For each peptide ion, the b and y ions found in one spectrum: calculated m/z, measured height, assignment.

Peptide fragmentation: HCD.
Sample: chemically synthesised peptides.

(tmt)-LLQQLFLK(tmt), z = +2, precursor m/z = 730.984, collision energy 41
(343.254,100) = b1 / (376.276,62) = y1 / (456.338,57) = b2 / (489.360,39) = y2 / (584.397,47) = b3
(636.428,47) = y3 / (712.456,56) = b4 / (749.512,23) = y4 / (825.540,26) = b5 / (877.571,18) = y5
(972.608,28) = b6 / (1005.629,14) = y6 / (1085.692,13) = b7 / (1118.714,15) = y7

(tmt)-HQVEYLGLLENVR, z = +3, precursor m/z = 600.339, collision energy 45
(175.119,34) = y1 / (184.118,8) = b1++ / (248.147,69) = b2++ / (274.187,10) = y2 / (297.682,24) = b3++
(362.203,26) = b4++ / (367.229,100) = b1 / (388.230,21) = y3 / (443.735,3) = b5++ / (495.288,98) = b2
(517.273,21) = y4 / (594.356,35) = b3 / (630.357,27) = y5 / (723.399,54) = b4 / (743.441,9) = y6
(800.462,48) = y7 / (886.462,9) = b5 / (913.547,13) = y8 / (999.546,2) = b6 / (1056.568,2) = b7
(1076.610,5) = y9 / (1205.652,2) = y10

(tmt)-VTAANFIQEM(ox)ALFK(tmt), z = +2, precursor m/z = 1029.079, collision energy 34
(329.239,94) = b1 / (376.276,100) = y1 / (430.286,53) = b2 / (501.323,59) = b3 / (523.344,82) = y2
(572.361,65) = b4 / (636.428,35) = y3 / (686.403,59) = b5 / (707.465,35) = y4 / (833.472,65) = b6
(854.501,12) = y5 / (946.556,53) = b7 / (983.543,12) = y6 / (1074.615,24) = b8 / (1111.602,12) = y7
(1203.657,18) = b9 / (1224.686,6) = y8

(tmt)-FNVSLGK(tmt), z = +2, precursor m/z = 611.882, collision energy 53
(376.276,17) = y1 / (377.239,70) = b1 / (433.297,39) = y2 / (491.282,100) = b2 / (546.381,13) = y3
(590.350,22) = b3 / (633.413,16) = y4 / (677.382,18) = b4 / (732.482,3) = y5 / (790.466,2) = b5
(846.525,2) = y6 / (847.488,2) = b6

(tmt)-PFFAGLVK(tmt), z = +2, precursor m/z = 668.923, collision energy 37
(327.223,4) = b1 / (376.276,100) = y1 / (474.291,60) = b2 / (475.344,42) = y2 / (588.428,17) = y3
(621.360,56) = b3 / (645.450,72) = y4 / (692.397,39) = b4 / (716.487,57) = y5 / (749.418,34) = b5
(862.502,43) = b6 / (961.571,25) = b7 / (1010.624,16) = y7